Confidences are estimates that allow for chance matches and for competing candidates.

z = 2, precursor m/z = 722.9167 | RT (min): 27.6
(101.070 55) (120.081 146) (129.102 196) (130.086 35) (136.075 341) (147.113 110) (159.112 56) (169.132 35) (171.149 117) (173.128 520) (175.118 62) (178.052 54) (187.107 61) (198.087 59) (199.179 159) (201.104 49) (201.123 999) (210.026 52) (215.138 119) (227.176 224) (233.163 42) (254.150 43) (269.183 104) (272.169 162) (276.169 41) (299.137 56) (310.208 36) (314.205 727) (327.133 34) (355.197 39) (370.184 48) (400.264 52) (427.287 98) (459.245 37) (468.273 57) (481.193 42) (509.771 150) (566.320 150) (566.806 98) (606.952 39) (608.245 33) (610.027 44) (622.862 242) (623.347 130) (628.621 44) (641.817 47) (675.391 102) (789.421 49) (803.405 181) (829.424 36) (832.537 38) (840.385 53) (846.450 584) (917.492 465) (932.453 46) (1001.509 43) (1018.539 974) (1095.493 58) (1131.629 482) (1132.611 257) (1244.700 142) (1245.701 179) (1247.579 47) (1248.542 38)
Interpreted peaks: 175.12 is y1; 272.17 is y2; 400.26 is y3; 675.39 is y6; 789.42 is y7; 846.45 is y8; 917.49 is y9; 459.25 is y9++; 1018.54 is y10; 509.77 is y10++; 1131.63 is y11; 566.32 is y11++; 1244.70 is y12; 622.86 is y12++; 201.12 is b2; 314.21 is b3; 427.29 is b4; 829.42 is y8-NH3; 1001.51 is y10-NH3; 173.13 is a2; 199.18 is internal II-CO; 215.14 is internal IT; 227.18 is internal II; 276.17 is internal FK; 120.08 is imm. F; 1245.70 is y12 isotope
ID: TVIITAGNGAFKPR (prob. 0.99)
Formula: C65H109N19O18
Precursor mass error: -0.7 ppm
Backbone bonds with an ion: 10 of 13
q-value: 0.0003
Species: Bacillus subtilis
Measured neutral mass: 1443.819 Da
Residues whose order the peaks leave open: T1-V2, G9-F11

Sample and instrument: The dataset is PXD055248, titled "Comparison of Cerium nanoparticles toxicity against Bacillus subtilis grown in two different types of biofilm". The sample was taken from Bacillus subtilis. Recorded for this sample: strain: NCIB3610. Digest: trypsin. The mass spectrometer was Q Exactive.